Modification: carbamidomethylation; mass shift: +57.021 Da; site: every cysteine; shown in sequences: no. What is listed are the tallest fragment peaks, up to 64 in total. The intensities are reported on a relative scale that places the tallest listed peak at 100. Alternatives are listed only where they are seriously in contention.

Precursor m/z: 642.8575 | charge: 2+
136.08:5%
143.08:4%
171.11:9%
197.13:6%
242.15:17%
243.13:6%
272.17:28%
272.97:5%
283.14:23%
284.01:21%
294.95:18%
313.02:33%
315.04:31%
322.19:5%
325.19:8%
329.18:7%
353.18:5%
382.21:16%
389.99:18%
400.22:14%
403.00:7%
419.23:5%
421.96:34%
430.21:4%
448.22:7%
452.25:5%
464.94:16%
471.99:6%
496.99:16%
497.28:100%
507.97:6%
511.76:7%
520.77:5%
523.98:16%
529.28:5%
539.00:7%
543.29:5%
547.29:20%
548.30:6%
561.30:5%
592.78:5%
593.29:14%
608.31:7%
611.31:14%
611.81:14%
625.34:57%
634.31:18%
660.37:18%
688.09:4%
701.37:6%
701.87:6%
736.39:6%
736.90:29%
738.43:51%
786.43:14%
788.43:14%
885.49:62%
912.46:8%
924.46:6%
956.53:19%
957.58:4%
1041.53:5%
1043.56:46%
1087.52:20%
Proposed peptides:
- AAVSAFLQPGAPR: 99%
Cleavages seen: 9 of 12
From protein: Trafficking protein particle complex subunit 8 (TRAPPC8, Q9Y2L5)
Position in protein: 466-478
Organism: Homo sapiens
Residues the ladder does not order: G10-A11, P12-R13
Fragment matches:
143.08	b2
171.11	int AV
242.15	b3
272.17	y2
283.14	int QPG
329.18	b4
382.21	b5-H2O
400.22	b5
419.23	int SAFL
497.28	y5
529.28	b6-H2O
547.29	b6
608.31	y6-NH3
625.34	y6
660.37	b7
738.43	y7
788.43	b8
885.49	b9
956.53	y9
1043.56	y10

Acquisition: This sample is of Homo sapiens origin. These are HCD spectra.